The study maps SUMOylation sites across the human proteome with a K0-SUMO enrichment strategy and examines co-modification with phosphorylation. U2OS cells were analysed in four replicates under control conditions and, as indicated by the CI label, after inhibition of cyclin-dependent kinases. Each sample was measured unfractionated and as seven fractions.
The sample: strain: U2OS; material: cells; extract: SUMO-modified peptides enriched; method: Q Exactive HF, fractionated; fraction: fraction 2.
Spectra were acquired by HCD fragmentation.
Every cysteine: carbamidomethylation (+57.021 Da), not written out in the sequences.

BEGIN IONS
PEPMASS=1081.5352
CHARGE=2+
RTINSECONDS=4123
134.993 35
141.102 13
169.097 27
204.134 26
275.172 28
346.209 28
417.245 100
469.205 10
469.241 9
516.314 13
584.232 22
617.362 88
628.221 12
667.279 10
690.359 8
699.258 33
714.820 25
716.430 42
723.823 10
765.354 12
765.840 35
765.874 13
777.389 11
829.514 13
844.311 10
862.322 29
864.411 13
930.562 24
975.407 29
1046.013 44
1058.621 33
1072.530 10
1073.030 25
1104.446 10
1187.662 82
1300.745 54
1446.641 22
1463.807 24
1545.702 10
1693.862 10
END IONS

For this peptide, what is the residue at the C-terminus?
K, lysine.

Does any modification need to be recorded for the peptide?
No reportable modification.

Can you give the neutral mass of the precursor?
2161.056 Da = 2 × (m/z − 1.00728).

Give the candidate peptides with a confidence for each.
1) APAGGDDDYIEQTLVTVAAAGK - 99%

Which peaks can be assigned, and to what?
141.102  a2
169.097  b2
204.134  y2
275.172  y3
346.209  y4
417.245  y5
469.205  b6
516.314  y6
584.232  b7
617.362  y7
699.258  b8
716.430  y8
829.514  y9
844.311  b9-18
862.322  b9
930.562  y10
975.407  b10
1046.013  y21^2
1058.621  y11
1072.530  precursor-18^2
1073.030  precursor-17^2
1104.446  b11
1187.662  y12
1300.745  y13
1446.641  b14
1463.807  y14
1545.702  b15
1693.862  y16